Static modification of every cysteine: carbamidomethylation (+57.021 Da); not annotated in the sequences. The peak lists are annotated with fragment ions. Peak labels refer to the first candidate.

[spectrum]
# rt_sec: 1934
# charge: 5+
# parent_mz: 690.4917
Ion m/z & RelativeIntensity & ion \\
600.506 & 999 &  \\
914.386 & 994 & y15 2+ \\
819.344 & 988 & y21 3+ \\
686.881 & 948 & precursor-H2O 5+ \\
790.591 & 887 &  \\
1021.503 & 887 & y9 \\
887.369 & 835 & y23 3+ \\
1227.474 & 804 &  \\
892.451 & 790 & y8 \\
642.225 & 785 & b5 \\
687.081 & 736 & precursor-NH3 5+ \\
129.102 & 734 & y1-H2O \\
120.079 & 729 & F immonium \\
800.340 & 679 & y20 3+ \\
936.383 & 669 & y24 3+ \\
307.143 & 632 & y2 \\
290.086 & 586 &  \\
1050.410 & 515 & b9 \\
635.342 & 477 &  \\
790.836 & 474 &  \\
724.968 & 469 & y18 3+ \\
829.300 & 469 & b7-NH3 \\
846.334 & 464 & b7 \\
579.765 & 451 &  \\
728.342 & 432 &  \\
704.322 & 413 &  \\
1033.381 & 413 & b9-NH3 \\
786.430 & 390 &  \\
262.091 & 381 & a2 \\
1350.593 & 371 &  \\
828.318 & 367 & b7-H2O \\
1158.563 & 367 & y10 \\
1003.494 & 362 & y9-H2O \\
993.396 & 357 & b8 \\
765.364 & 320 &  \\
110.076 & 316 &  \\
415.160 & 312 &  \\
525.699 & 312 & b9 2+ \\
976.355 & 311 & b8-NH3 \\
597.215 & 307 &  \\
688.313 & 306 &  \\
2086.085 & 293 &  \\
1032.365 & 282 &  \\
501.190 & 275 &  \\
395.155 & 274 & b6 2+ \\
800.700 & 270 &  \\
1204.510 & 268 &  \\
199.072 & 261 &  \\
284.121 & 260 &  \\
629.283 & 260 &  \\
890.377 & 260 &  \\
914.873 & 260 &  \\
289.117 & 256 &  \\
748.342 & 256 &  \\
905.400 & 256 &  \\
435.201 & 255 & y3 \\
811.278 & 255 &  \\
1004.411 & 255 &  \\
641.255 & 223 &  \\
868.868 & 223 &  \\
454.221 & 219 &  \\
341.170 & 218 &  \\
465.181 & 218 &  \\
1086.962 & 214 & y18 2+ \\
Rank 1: CETNHFGFGPEGCKPCDCHHEGSLSLQCK
ID confidence: highly likely
Formula: C141H210N44O48S5
Share of listed intensity explained: 55%
Bonds covered: 12 of 28
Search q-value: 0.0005
Protein: Laminin subunit gamma-1 (Lamc1, P02468)

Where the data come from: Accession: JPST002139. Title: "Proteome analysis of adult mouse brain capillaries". Species sampled: Mus musculus. Brain capillary fractions isolated from single mouse brains and whole brain lysates; trypsin digestion with phase transfer surfactant; nanoLC on TripleTOF, information-dependent acquisition (IDA) and DIA/SWATH for quantification. Sample conditions: time: adult. Digest: trypsin. The instrument was TripleTOF 5600.